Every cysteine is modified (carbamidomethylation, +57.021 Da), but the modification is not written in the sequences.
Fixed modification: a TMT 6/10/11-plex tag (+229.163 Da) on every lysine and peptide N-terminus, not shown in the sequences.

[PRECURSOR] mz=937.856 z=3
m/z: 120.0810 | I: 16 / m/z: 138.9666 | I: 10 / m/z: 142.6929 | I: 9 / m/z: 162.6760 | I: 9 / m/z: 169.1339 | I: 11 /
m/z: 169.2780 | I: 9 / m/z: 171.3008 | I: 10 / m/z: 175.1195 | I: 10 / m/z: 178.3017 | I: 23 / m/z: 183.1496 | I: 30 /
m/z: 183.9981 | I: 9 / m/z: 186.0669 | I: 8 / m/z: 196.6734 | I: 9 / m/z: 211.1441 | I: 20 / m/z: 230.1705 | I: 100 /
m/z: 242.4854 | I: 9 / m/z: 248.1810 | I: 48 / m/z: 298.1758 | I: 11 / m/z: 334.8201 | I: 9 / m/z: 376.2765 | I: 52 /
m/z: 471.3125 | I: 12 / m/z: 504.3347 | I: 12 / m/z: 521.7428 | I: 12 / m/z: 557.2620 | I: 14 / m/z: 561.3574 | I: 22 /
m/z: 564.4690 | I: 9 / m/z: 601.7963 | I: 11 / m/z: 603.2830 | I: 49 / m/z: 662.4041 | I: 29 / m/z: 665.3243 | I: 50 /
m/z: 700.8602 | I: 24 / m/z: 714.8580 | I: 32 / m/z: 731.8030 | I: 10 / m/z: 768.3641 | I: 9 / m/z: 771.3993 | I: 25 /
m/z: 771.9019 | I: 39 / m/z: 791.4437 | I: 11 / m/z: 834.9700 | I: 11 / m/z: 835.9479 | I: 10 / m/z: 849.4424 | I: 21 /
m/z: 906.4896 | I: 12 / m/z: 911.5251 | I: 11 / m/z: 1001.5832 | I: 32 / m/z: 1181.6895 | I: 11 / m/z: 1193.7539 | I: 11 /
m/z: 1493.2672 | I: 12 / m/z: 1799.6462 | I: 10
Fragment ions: y_1 at 376.2765; y_2 at 504.3347; y_3 at 561.3574; y_4 at 662.4041; y_5 at 791.4437; y_7 at 1001.5832; b_3 at 603.2830; b_9 2+ at 665.3243; b_10 2+ at 714.8580; b_11 2+ at 771.3993; b_13 2+ at 849.4424; b_6-NH3 2+ at 521.7428; b_7-NH3 2+ at 557.2620; cleaved tag at 230.1705; b_11 2+ isotope at 771.9019
Top hit: EEDWRNAAQVLVGIPLETGQK (99%)
PTMs: only the fixed ones
Elemental formula: C119[13C]8H205N31[15N]2O38
Share of listed intensity explained: 54%
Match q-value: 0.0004
Protein: COP9 signalosome complex subunit 4 (Cops4, O88544)
Organism: Mus musculus

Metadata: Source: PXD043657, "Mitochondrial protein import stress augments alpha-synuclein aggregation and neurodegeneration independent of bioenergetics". Species sampled: Mus musculus. Sample conditions: material: spinal cord, Triton X-100 insoluble fraction; extract: 0.5% Triton X-100 insoluble fraction. Enzymatic digestion was performed using trypsin. Which instrument? Orbitrap Fusion Lumos.